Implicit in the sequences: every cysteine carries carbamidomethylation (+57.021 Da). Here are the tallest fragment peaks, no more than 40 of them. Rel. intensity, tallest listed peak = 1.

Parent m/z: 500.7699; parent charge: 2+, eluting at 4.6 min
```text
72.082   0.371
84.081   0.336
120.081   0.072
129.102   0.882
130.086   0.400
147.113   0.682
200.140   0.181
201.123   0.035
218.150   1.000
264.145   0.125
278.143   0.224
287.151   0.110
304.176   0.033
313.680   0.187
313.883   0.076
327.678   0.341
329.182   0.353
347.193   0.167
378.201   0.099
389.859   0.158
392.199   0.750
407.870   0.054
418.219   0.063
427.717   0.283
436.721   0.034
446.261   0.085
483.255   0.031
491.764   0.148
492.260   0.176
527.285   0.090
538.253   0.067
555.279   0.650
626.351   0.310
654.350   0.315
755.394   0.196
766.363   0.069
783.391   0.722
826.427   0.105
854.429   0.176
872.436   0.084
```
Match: FRNHVEAK 99%
Modifications: none
Share of listed intensity explained: 92%
Source protein: Ribosome hibernation promoting factor (hpf, Q0RR58)
Protein positions: 19-26
Taxon: Frankia alni
Observed mass: 999.525 Da
Order not fixed by the main ion series: F1-R2
Peak labels:
147.113	y1 +K
218.150	y2 +A
347.193	y3 +E
446.261	y4 +V
304.176	b2 +FR
418.219	b3 +N
555.279	b4 +H
278.143	b4++
654.350	b5 +V
327.678	b5++
783.391	b6 +E
392.199	b6++
854.429	b7 +A
427.717	b7++
129.102	y1-H2O
130.086	y1-NH3
200.140	y2-H2O
201.123	y2-NH3
329.182	y3-H2O
287.151	b2-NH3
538.253	b4-NH3
766.363	b6-NH3
527.285	a4
626.351	a5
755.394	a6
826.427	a7
491.764	prec-H2O++
492.260	prec-NH3++
72.082	Imm-V
84.081	Imm-K-NH3
120.081	Imm-F

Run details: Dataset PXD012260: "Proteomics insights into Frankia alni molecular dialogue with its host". Organism: Frankia alni ACN14a. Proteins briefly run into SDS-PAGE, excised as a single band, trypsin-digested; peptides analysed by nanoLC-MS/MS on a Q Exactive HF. Experimental condition: strain: ACN14a. Enzymatic digestion was performed using trypsin.